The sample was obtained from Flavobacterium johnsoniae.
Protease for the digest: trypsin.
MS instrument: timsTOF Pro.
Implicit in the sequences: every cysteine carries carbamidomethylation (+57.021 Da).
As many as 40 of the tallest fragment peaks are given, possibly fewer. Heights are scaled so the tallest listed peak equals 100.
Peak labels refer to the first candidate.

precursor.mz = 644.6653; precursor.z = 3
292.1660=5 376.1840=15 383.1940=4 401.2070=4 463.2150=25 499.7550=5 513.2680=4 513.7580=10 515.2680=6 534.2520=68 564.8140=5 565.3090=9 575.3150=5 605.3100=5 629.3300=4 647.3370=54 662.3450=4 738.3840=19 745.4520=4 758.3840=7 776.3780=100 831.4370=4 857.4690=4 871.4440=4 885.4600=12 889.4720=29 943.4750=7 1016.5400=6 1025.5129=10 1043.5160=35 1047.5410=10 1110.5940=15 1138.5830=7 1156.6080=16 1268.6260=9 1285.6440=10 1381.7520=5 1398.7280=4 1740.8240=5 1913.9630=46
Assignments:
- y8, 776.3780
- y6, 534.2520
- y7, 647.3370
- b9, 1043.5160
- y9, 889.4720
- y5, 463.2150
- b6, 738.3840
- b10, 1156.6080
- y4, 376.1840
- b7, 885.4600
- b11, 1285.6440
- y11, 1047.5410
- b9-NH3(2+), 513.7580
- b9-H2O, 1025.5129
- b11-NH3, 1268.6260
- b10-H2O, 1138.5830
- y11-H2O(2+), 515.2680
- b2, 292.1660
- y9-H2O, 871.4440
- b12, 1398.7280
- y7-H2O, 629.3300
- internal GTIE, 401.2070
Candidate: YKGLEFFGTIELASGGDK (confidence 0.99)
Chemical formula: C89H134N20O28; Theoretical neutral mass: 1930.9676 Da; Explained intensity: 76%; Bonds covered: 9 of 17; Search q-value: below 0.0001; Neutral mass: 1930.974 Da